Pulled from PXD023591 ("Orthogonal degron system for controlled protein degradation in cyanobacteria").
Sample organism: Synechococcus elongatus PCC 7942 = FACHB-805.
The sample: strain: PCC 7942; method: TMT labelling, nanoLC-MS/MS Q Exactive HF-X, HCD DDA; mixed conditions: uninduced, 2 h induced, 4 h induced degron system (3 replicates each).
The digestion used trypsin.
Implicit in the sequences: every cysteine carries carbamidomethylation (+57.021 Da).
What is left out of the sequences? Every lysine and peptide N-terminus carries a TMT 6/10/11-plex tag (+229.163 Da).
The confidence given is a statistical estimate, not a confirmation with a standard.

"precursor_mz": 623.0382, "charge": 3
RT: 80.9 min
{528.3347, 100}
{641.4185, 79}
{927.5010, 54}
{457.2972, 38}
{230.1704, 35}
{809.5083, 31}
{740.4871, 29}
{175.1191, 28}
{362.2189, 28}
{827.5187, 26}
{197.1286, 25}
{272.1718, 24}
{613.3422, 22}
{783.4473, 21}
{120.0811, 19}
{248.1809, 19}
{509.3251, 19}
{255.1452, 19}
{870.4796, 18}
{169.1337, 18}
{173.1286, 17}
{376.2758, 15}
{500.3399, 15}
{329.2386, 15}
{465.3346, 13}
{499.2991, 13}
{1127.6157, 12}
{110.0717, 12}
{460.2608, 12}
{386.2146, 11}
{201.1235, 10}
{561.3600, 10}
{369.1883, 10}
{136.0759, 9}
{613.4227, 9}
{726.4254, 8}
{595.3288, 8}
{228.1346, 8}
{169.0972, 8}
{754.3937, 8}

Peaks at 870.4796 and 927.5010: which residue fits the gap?
The gap comes to 57.0214. The residue that fits is glycine (G), residue mass 57.0215.

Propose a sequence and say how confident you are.
VQALVSLGSGLNLNPR
Chance of being right: 0.99

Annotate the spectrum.
int SL-CO: 173.1286
y1+: 175.1191
int SL: 201.1235
int LN: 228.1346
cleaved tag: 230.1704
y2-NH3+: 255.1452
y2+: 272.1718
b1+: 329.2386
y3-NH3+: 369.1883
y3+: 386.2146
b2+: 457.2972
y4+: 499.2991
a3+: 500.3399
b3+: 528.3347
y5+: 613.3422
a4+: 613.4227
b4+: 641.4185
y6+: 726.4254
b5+: 740.4871
y7+: 783.4473
b6-H2O+: 809.5083
b6+: 827.5187
y8+: 870.4796
y9+: 927.5010
y11+: 1127.6157

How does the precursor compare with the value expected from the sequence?
Error +2.0 ppm vs. calculated m/z 623.0369.

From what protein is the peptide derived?
SLH domain-containing protein (sek0027, Q8GMR4), residues 136 to 151.